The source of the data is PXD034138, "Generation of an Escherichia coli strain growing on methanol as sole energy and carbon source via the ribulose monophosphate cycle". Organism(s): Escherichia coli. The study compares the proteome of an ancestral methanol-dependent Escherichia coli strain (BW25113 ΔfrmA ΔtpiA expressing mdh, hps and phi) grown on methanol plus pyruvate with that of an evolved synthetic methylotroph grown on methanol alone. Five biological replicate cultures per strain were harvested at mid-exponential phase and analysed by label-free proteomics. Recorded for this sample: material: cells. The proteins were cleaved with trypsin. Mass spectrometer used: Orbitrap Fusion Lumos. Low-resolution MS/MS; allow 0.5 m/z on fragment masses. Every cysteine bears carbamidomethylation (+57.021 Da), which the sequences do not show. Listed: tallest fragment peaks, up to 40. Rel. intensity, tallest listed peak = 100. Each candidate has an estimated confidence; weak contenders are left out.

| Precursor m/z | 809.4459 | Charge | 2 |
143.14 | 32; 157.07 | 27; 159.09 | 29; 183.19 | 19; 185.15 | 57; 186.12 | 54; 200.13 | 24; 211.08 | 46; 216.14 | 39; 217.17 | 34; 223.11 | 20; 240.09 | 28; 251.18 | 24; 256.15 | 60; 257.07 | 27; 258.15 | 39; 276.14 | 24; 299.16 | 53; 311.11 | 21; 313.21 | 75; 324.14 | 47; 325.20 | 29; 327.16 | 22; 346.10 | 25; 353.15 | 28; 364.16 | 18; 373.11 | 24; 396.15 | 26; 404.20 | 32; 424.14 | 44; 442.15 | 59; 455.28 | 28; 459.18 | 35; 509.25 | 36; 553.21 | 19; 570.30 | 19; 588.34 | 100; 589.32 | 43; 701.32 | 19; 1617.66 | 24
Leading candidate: AALANIFSELPSKEK, tentative, 50%; or AALANLFSELPSKEK, tentative, 50%
The sequence fits with Ile and with Leu.
Neutral mass: 1616.877 Da
Peak assignments for the leading candidate:
276.14,y2
404.20,y3
588.34,y5
459.18,y8^2+
143.14,b2
256.15,b3
327.16,b4
258.15,y2-H2O
570.30,y5-H2O
424.14,b5-NH3
299.16,a4
701.32,y6 or b7
589.32,y5 isotope